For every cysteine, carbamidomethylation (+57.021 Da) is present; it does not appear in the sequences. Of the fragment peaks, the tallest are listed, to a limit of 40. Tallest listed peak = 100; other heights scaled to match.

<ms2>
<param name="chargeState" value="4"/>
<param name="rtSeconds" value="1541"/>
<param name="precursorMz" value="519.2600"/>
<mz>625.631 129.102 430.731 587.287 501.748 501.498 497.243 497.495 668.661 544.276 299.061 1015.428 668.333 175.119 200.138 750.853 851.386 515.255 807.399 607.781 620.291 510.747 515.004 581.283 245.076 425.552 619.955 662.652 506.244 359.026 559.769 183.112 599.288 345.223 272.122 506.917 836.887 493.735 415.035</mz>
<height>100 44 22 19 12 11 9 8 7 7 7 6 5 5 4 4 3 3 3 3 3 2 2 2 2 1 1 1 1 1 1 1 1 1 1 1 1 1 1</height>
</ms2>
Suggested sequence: AKDELNEREETREEAVR
P(correct): 0.99
Modified residues: none
Formula: C83H140N28O34
Cleavages seen: 9 of 16
Measured neutral mass: 2073.011 Da
Fragment ions: y1 175.119, b2-NH3 183.112, b2 200.138, DE internal 245.076, y3 345.223, y10+++ 425.552, y7++ 430.731, y16++++ 501.498, y16++++ iso1 501.748, parent-NH3++++ 515.004, parent-NH3++++ iso1 515.255, y13+++ 544.276, y9++ 559.769, y14+++ 587.287, b10++ 607.781, y15+++ 625.631, y16+++ 668.333, y16+++ iso1 668.661, y12-NH3++ 750.853, y13-NH3++ 807.399

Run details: The sample was taken from Homo sapiens. The proteins underwent trypsin digestion. Fragmentation technique: HCD.